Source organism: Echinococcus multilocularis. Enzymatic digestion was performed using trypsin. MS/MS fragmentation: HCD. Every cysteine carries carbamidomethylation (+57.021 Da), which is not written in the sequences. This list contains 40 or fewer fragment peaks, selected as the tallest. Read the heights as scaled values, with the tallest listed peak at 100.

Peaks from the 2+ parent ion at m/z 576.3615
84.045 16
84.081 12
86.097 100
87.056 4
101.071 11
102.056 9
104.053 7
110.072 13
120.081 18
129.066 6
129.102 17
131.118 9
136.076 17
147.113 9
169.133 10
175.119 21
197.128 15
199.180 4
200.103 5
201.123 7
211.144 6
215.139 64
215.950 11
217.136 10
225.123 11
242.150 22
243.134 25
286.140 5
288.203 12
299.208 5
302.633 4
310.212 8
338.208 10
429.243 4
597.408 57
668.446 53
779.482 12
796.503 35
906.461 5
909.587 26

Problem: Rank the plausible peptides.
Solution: EILQAPLVIR
How sure: 0.99

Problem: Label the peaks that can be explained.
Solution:
175.119 y1+
288.203 y2+
597.408 y5+
299.208 y5++
668.446 y6+
796.503 y7+
909.587 y8+
243.134 b2+
779.482 y7-NH3+
225.123 b2-H2O+
338.208 b3-H2O+
102.056 a1+
215.139 a2+
200.103 internal-QA
211.144 internal-PL
242.150 internal-LQ
310.212 internal-PLV
84.045 E-H2O immonium
86.097 L/I immonium
101.071 Q immonium

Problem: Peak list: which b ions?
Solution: b2.